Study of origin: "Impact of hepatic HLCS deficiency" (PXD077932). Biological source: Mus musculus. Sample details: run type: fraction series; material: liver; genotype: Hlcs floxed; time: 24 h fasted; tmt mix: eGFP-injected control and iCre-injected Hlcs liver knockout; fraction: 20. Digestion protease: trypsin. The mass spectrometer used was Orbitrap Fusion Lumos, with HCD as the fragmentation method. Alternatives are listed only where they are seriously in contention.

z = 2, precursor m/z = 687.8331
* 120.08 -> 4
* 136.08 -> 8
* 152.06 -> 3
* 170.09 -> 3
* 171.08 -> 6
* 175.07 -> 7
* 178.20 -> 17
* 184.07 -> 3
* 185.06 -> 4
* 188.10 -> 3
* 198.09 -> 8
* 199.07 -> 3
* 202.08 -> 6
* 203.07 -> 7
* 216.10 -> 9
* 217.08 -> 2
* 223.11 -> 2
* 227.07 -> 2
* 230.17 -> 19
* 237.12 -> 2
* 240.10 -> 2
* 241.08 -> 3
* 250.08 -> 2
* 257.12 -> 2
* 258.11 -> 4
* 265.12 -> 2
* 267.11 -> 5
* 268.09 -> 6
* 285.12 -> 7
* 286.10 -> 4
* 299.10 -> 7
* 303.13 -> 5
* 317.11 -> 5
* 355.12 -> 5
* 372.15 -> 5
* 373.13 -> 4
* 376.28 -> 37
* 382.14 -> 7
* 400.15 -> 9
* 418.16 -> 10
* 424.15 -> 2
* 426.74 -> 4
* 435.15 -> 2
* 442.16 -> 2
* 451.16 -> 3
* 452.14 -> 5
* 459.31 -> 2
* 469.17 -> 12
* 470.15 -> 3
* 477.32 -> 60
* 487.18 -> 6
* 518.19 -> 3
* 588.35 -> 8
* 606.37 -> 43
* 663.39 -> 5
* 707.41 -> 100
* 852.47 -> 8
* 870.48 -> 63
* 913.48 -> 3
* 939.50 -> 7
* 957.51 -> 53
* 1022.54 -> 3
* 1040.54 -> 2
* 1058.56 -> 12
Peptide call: DSNTSYTETK[TMT6plex] (99%)
Modified residues: a TMT 6/10/11-plex tag on K10
Molecular formula: C54[13C]4H92N13[15N]O24
Calculated mass: 1373.6513 Da
Precursor error: +0.2 ppm
Intensity explained: 80%
Cleavages seen: 8 of 9
Protein match: Apoptotic chromatin condensation inducer in the nucleus (Acin1, Q9JIX8)
Measured neutral mass: 1373.652 Da
Stretches of unproven order: D1-S2
Peak annotations:
* 120.08 -> 4 [unknown]
* 136.08 -> 8 [imm(Y)]
* 152.06 -> 3 [unknown]
* 170.09 -> 3 [unknown]
* 171.08 -> 6 [unknown]
* 175.07 -> 7 [a2]
* 178.20 -> 17 [unknown]
* 184.07 -> 3 [internal SN-H2O]
* 185.06 -> 4 [b2-H2O]
* 188.10 -> 3 [internal NT-CO]
* 198.09 -> 8 [internal NT-H2O]
* 199.07 -> 3 [unknown]
* 202.08 -> 6 [internal SN]
* 203.07 -> 7 [b2]
* 216.10 -> 9 [internal NT]
* 217.08 -> 2 [unknown]
* 223.11 -> 2 [unknown]
* 227.07 -> 2 [unknown]
* 230.17 -> 19 [tag ion]
* 237.12 -> 2 [internal YT-CO]
* 240.10 -> 2 [unknown]
* 241.08 -> 3 [unknown]
* 250.08 -> 2 [unknown]
* 257.12 -> 2 [unknown]
* 258.11 -> 4 [unknown]
* 265.12 -> 2 [internal YT]
* 267.11 -> 5 [unknown]
* 268.09 -> 6 [unknown]
* 285.12 -> 7 [internal SNT-H2O]
* 286.10 -> 4 [unknown]
* 299.10 -> 7 [b3-H2O]
* 303.13 -> 5 [internal SNT]
* 317.11 -> 5 [b3]
* 355.12 -> 5 [unknown]
* 372.15 -> 5 [unknown]
* 373.13 -> 4 [unknown]
* 376.28 -> 37 [y1]
* 382.14 -> 7 [unknown]
* 400.15 -> 9 [b4-H2O]
* 418.16 -> 10 [b4]
* 424.15 -> 2 [unknown]
* 426.74 -> 4 [y5-H2O++]
* 435.15 -> 2 [unknown]
* 442.16 -> 2 [unknown]
* 451.16 -> 3 [unknown]
* 452.14 -> 5 [unknown]
* 459.31 -> 2 [y2-H2O]
* 469.17 -> 12 [unknown]
* 470.15 -> 3 [unknown]
* 477.32 -> 60 [y2]
* 487.18 -> 6 [b5-H2O]
* 518.19 -> 3 [unknown]
* 588.35 -> 8 [y3-H2O]
* 606.37 -> 43 [y3]
* 663.39 -> 5 [unknown]
* 707.41 -> 100 [y4]
* 852.47 -> 8 [y5-H2O]
* 870.48 -> 63 [y5]
* 913.48 -> 3 [unknown]
* 939.50 -> 7 [y6-H2O]
* 957.51 -> 53 [y6]
* 1022.54 -> 3 [unknown]
* 1040.54 -> 2 [y7-H2O]
* 1058.56 -> 12 [y7]